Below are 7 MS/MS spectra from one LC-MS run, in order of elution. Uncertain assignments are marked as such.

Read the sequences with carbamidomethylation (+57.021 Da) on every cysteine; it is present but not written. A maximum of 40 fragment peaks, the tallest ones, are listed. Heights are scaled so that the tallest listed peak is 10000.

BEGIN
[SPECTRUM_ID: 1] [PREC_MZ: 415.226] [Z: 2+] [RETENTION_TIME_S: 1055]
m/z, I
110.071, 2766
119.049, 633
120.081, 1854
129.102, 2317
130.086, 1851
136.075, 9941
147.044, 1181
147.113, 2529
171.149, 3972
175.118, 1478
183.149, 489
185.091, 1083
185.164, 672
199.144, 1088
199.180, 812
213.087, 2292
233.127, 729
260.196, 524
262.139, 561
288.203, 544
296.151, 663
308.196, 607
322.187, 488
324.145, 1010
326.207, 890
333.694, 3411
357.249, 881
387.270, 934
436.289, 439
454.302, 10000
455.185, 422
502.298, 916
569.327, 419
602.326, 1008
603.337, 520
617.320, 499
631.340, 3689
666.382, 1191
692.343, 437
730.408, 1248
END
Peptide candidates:
#1 YPDPPLK, probability 0.99
Molecular formula: C40H60N8O11 | Explained intensity: 57%
Assigned peaks: 129.10 y1-H2O | 130.09 y1-NH3 | 136.08 immonium Y | 147.11 y1 | 185.09 internal PD-CO | 213.09 internal PD | 233.13 a2 | 260.20 y2 | 308.20 internal PPL | 333.69 y6 2+ | 357.25 y3 | 436.29 y4-H2O | 454.30 y4 | 569.33 y5 | 666.38 y6

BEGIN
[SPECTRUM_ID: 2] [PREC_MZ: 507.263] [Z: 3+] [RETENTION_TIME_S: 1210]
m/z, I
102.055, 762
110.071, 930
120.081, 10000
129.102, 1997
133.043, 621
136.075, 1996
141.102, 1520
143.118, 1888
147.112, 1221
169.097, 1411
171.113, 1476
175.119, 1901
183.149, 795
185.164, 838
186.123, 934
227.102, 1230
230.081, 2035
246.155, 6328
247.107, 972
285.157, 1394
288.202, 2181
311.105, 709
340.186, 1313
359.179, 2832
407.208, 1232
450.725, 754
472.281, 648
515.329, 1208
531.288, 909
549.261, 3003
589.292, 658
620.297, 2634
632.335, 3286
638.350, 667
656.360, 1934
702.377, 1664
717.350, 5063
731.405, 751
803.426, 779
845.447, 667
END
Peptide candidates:
#1 TSKPEIFPASTDAR, probability 0.90
Molecular formula: C66H106N18O23 | Explained intensity: 57%
Assigned peaks: 102.06 immonium E | 120.08 immonium F | 141.10 internal PA-CO | 169.10 internal PA | 175.12 y1 | 227.10 internal PE | 246.16 y2 | 340.19 internal PEI | 359.18 y7 2+ | 549.26 y5 | 620.30 y6 | 638.35 b6-H2O | 656.36 b6 | 717.35 y7 | 803.43 b7

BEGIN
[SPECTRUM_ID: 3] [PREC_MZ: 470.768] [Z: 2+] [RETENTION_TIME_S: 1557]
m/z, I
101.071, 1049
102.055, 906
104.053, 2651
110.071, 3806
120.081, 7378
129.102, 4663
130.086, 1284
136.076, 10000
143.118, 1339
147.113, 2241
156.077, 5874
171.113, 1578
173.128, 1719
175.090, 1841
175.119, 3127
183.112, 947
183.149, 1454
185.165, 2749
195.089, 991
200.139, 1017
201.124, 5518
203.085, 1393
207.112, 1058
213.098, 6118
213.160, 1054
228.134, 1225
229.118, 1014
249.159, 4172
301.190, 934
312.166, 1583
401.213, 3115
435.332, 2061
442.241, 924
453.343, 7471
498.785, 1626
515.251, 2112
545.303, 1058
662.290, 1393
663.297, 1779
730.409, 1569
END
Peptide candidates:
#1 MAILDHIK, probability 0.90
Molecular formula: C42H73N11O11S | Explained intensity: 17%
Assigned peaks: 104.05 immonium M | 110.07 immonium H | 129.10 y1-H2O | 130.09 y1-NH3 | 147.11 y1 | 175.09 a2 | 203.09 b2

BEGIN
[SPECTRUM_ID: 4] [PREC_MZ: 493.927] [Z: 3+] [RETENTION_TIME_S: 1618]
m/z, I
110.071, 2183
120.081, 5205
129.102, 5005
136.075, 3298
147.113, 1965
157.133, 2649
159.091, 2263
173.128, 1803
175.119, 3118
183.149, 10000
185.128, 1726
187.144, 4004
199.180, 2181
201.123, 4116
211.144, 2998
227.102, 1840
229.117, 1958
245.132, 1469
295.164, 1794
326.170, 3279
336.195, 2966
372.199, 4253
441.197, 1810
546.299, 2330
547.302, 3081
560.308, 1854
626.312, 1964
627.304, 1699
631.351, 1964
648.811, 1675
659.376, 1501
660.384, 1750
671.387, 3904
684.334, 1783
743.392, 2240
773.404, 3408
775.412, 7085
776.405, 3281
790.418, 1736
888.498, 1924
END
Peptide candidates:
#1 ILDDLHAHLYNR, probability 0.90
Molecular formula: C66H102N20O19 | Explained intensity: 16%
Assigned peaks: 110.07 immonium H | 136.08 immonium Y | 175.12 y1 | 199.18 a2 | 547.30 y4-H2O | 627.30 y10 2+ | 773.40 y6

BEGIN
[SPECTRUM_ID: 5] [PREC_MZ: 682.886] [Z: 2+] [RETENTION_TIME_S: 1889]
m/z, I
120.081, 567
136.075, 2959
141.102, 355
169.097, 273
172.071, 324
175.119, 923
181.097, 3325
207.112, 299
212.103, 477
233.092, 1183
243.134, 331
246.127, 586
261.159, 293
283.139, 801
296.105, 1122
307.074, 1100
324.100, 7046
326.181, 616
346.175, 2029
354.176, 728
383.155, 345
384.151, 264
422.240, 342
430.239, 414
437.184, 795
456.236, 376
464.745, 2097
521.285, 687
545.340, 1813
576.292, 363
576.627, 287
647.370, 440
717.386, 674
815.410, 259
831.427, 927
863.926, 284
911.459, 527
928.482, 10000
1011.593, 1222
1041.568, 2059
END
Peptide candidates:
#1 APGGAPANVAIAISR, probability 0.90
Molecular formula: C59H101N19O18 | Explained intensity: 11%
Assigned peaks: 141.10 a2 | 169.10 b2 | 175.12 y1 | 283.14 b4 | 326.18 a5 | 354.18 b5 | 647.37 y14 2+ | 1011.59 y10

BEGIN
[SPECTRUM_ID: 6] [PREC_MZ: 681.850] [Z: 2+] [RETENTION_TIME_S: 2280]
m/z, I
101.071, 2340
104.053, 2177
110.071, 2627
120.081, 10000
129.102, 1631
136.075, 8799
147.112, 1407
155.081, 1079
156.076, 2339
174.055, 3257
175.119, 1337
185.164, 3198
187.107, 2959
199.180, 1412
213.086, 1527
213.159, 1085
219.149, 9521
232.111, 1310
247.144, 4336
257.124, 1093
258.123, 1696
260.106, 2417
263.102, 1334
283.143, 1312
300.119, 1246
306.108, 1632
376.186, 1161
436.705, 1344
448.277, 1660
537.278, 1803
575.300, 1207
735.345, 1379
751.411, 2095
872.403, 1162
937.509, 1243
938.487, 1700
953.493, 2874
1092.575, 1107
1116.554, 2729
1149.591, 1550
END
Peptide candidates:
#1 VFYGSDFVTVTK, probability 0.90
Molecular formula: C65H95N13O19 | Explained intensity: 46%
Assigned peaks: 120.08 immonium F | 129.10 y1-H2O | 136.08 immonium Y | 147.11 y1 | 219.15 a2 | 247.14 b2 | 263.10 internal DF | 448.28 y4 | 953.49 y9 | 1116.55 y10

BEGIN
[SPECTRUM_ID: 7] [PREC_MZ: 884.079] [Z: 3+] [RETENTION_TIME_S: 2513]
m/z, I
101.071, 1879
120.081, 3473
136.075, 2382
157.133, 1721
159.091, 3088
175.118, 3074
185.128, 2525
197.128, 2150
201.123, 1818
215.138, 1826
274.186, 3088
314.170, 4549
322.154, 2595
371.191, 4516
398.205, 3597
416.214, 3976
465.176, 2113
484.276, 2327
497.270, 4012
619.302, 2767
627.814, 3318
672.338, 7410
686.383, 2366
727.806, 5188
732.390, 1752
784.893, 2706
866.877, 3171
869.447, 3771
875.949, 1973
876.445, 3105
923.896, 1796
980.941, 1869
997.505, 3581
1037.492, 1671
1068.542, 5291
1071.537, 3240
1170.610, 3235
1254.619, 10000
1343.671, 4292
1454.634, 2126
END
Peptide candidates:
#1 WYDLLLNPANDDHPSHDVSEGQK, probability 0.60
#2 something else, probability 0.40
Assigned peaks: 101.07 immonium Q | 136.08 immonium Y | 159.09 immonium W | 322.15 a2 | 465.18 b3 | 866.88 y16 2+ | 923.90 y17 2+ | 997.51 b8-H2O | 1068.54 b9-H2O
Another precursor seems to contribute: SLNTVWAQHLSEEVR, charge 2, m/z 884.95; its peaks: 175.12 y1 | 201.12 b2 | 274.19 y2 | 416.21 b4 | 619.30 y5 | 732.39 y6 | 869.45 y7 | 1254.62 y10

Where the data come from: organism=Arabidopsis thaliana. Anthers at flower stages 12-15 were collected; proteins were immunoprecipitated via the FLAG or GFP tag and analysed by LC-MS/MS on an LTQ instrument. Conditions of this sample: material: anthers; time: flower stage 12-15; genotype: wild type; extract: anti-FLAG immunoprecipitation. Protease used: trypsin. Acquisition: HCD on LTQ.